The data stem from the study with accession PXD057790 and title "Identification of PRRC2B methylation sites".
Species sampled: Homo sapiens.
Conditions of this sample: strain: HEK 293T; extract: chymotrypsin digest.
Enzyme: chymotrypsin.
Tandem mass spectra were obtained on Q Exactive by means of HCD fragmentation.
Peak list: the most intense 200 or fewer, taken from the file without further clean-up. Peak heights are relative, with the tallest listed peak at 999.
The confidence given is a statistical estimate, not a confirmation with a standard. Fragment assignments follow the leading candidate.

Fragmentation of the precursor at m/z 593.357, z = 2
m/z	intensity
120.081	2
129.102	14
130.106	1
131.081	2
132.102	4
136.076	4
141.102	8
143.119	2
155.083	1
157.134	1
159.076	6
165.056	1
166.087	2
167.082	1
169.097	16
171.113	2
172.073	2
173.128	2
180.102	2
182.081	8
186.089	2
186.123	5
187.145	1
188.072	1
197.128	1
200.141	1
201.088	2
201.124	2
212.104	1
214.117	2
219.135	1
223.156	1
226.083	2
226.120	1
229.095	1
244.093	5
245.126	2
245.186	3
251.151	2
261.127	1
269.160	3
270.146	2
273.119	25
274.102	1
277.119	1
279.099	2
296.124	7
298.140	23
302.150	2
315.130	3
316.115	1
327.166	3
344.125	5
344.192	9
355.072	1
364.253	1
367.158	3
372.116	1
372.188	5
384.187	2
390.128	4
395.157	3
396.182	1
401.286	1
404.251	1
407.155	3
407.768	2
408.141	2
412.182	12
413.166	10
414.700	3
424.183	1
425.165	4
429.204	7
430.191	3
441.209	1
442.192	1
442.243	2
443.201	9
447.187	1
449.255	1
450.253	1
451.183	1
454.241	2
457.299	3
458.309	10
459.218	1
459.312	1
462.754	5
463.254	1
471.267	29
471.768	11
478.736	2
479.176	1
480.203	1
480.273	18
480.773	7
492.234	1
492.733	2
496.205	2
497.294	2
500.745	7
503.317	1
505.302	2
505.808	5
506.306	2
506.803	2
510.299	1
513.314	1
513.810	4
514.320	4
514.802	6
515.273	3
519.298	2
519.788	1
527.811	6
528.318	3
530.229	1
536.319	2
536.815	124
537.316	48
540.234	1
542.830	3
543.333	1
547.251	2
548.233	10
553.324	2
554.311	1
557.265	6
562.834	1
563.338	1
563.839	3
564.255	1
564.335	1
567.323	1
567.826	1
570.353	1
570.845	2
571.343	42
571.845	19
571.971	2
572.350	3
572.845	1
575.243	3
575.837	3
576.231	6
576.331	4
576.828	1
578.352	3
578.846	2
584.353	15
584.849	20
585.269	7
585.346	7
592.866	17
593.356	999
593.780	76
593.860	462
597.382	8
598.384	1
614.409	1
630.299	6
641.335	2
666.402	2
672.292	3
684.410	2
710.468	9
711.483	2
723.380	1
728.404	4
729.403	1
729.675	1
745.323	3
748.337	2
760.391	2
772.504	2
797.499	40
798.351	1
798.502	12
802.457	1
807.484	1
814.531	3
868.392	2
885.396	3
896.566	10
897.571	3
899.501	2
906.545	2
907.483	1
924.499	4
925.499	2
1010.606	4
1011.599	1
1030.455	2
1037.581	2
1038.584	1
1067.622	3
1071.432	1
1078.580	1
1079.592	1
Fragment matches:
* 132.102 = y1 +L
* 245.186 = y2 +I
* 401.286 = y3 +R
* 458.309 = y4 +G
* 614.409 = y5 +R
* 364.253 = y6 2+ +I
* 814.531 = y7 +S
* 407.768 = y7 2+
* 457.299 = y8 2+ +V
* 514.320 = y9 2+ +N
* 542.830 = y10 2+ +G
* 159.076 = b2 +TG
* 273.119 = b3 +N
* 372.188 = b4 +V
* 459.218 = b5 +S
* 728.404 = b7 +IR
* 471.267 = b9 2+ +GR
* 527.811 = b10 2+ +I
* 597.382 = y5-NH3
* 710.468 = y6-NH3
* 797.499 = y7-NH3
* 896.566 = y8-NH3
* 1010.606 = y9-NH3
* 505.808 = y9-NH3 2+
* 1067.622 = y10-NH3
* 441.209 = b5-H2O
* 442.192 = b5-NH3
* 924.499 = b9-NH3
* 462.754 = b9-NH3 2+
* 1037.581 = b10-NH3
* 519.298 = b10-NH3 2+
* 131.081 = a2
* 245.126 = a3
* 344.192 = a4
* 584.353 = prec-H2O 2+
* 584.849 = prec-NH3 2+
* 593.356 = prec 2+
* 459.312 = y4 13C
* 463.254 = b9-NH3 2+ 13C
* 471.768 = b9 2+ 13C
* 506.306 = y9-NH3 2+ 13C
* 528.318 = b10 2+ 13C
* 543.333 = y10 2+ 13C
* 585.346 = prec-NH3 2+ 13C
* 593.860 = prec 2+ 13C
* 598.384 = y5-NH3 13C
* 729.403 = b7 13C
* 798.502 = y7-NH3 13C
* 897.571 = y8-NH3 13C
* 925.499 = b9-NH3 13C
* 1038.584 = b10-NH3 13C
Peptide candidates:
1) TGNVSIRGRIL	very high, 99%
Mods: none | Molecular formula: C50H92N18O15 | Matched intensity: 70% | Backbone bonds with an ion: 10 of 10 | Protein match: Small ribosomal subunit protein uS17 (RPS11, P62280) | Precursor neutral mass: 1184.699 Da | Residues the ladder does not order: none